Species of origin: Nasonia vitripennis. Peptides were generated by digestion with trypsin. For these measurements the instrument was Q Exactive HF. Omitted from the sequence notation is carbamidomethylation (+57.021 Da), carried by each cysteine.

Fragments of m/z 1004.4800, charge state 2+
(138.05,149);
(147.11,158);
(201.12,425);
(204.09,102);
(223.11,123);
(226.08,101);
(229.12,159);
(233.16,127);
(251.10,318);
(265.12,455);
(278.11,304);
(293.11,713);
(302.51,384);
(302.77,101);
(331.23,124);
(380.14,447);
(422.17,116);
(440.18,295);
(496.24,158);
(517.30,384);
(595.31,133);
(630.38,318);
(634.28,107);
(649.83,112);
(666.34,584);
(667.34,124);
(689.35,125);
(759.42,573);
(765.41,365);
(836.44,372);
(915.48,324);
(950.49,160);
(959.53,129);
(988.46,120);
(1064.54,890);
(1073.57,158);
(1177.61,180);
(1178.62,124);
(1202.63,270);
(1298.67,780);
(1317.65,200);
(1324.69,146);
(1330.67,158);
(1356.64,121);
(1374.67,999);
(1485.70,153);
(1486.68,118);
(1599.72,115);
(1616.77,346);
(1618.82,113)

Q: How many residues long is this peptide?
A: 18 residues in total.

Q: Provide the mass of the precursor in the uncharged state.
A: 2006.945 Da, the result of (m/z minus 1.00728) times 2.

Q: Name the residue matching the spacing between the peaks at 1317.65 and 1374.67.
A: The difference is 57.02, which corresponds to glycine (G), residue mass 57.02.

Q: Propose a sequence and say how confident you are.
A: DLYNQGDENTVEIADAIK (confident)

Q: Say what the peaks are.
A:
m/z 147.11: y1
m/z 331.23: y3
m/z 517.30: y5
m/z 630.38: y6
m/z 759.42: y7
m/z 959.53: y9
m/z 1073.57: y10
m/z 1202.63: y11
m/z 1317.65: y12
m/z 1374.67: y13
m/z 1616.77: y15
m/z 229.12: b2
m/z 634.28: b5
m/z 1356.64: y13-H2O
m/z 1485.70: y14-NH3
m/z 201.12: a2

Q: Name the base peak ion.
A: The ion observed at m/z 1374.67 is y13. It represents the last 13 residues (GDENTVEIADAIK), charge 1+.

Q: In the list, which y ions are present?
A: y1, y3, y5, y6, y7, y9, y10, y11, y12, y13 and y15.

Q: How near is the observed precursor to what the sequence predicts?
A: theoretical_mz=1004.4789; error=+1.1 ppm.